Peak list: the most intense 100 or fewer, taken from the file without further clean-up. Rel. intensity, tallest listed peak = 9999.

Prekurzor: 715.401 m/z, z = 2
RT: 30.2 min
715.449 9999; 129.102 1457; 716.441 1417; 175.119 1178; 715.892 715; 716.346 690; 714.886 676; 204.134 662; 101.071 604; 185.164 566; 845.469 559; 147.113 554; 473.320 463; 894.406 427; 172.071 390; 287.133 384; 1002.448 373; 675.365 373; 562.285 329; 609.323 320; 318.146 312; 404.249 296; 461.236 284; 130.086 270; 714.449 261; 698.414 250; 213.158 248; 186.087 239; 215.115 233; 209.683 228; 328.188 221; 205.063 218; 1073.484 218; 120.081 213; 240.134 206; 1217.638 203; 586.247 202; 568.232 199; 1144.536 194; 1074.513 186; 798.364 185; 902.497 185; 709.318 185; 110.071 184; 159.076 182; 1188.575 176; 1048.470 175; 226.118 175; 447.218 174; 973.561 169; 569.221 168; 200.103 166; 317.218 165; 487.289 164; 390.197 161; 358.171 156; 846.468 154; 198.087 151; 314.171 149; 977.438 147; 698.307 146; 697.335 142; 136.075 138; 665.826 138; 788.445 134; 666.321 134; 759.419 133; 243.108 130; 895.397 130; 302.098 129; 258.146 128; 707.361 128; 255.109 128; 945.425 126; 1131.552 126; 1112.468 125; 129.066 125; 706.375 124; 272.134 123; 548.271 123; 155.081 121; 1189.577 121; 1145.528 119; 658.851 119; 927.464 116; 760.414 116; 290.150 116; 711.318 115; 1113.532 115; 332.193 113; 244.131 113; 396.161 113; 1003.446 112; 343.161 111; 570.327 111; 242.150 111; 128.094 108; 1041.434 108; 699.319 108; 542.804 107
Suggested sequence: LVDEKGGEVVSIGK, 0.99
Chemical formula: C62H108N16O22; Calculated monoisotopic mass: 1428.7824 Da; Matched intensity: 20%; Bond coverage: 11 of 13; Precursor neutral mass: 1428.787 Da; Residues whose order the peaks leave open: G7-V9
Peak assignments: 129.102 (y1-H2O+), 130.086 (y1-NH3+), 147.113 (y1+), 185.164 (a2+), 204.134 (y2+), 213.158 (b2+), 240.134 (internal-SIG-H2O), 258.146 (internal-SIG), 317.218 (y3+), 328.188 (b3+), 343.161 (internal-GGEV), 404.249 (y4+), 487.289 (y10++), 542.804 (y11-H2O++), 609.323 (y12++), 658.851 (y13++), 788.445 (y8+), 845.469 (y9+), 846.468 (y9+ iso1), 927.464 (b9+), 973.561 (y10+), 1217.638 (y12+)

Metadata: Proteins were digested with trypsin. Instrument of acquisition: Q Exactive HF.